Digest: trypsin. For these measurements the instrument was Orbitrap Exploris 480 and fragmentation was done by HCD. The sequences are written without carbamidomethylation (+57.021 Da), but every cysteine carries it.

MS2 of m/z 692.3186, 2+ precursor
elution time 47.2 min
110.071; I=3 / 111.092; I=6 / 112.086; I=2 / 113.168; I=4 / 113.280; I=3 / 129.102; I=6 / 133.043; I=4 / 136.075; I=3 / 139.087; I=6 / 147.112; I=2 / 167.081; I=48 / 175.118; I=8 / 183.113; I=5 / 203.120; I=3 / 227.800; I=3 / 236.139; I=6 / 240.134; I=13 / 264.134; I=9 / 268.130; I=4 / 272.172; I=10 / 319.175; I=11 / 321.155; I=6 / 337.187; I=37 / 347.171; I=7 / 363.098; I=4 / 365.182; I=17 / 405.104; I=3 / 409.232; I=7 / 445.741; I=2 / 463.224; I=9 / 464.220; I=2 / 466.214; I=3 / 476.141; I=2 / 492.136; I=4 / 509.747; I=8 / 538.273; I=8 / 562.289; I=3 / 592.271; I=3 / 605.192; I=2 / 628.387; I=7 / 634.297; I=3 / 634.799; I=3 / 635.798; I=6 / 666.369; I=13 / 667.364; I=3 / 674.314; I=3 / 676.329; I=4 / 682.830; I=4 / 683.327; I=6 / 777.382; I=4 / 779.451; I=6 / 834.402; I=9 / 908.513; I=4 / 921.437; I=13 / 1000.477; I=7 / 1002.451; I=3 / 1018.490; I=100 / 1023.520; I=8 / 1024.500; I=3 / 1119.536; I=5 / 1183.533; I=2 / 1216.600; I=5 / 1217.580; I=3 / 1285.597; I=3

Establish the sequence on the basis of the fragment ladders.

From precursor m/z 692.3186 and charge 2+, the neutral mass comes to 1382.623 Da.

From the C-terminus, the y series, with water plus one proton (19.018) as its origin:
y1 175.118: +156.100 = R
y2 272.172: +97.054 = P
y3 409.232: +137.060 = H
y4 538.273: +129.041 = E
y5 666.369: +128.096 = K
y6 779.451: +113.082 = L/I
y8 1023.520: +244.069 = maybe D + E, or M(+15.99) + P; order not shown
y9 1183.533: +160.013 = C(+57.02)
Spacing between the final y ion and MH+: 200.10 = maybe A + E, or L/I + S, or T + V; order not shown

For the b series, read from the N-terminus and start from a proton (1.007):
b(n) 476.141: +475.134 = a gap of unknown composition
b(n) 605.192: +129.051 = E

Between the cleavages of b 476.141 and y 1023.520, by the precursor mass: 115.02 = D

Combined: [200.10]CDELKEHPR. These steps give only the mass of each gap. Leu and Ile weigh the same, so both are written L.

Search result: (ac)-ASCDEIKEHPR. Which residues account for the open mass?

Gap 200.10 -> (ac)-AS (200.080)
Total: 1382.625 Da calculated, 1382.623 Da from the precursor.

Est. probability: 99%
Assignments:
y1 +R: 175.118
y2 +P: 272.172
y3 +H: 409.232
y4 +E: 538.273
y5 +K: 666.369
y6 +I: 779.451
y8 +DE: 1023.520
y9 +C: 1183.533
y9++: 592.271
y10++ +S: 635.798
b4: 476.141
b5 +E: 605.192
y7-H2O++: 445.741
precursor-H2O++: 683.327
immonium H: 110.071
immonium R-NH3: 112.086
immonium C(cam): 133.043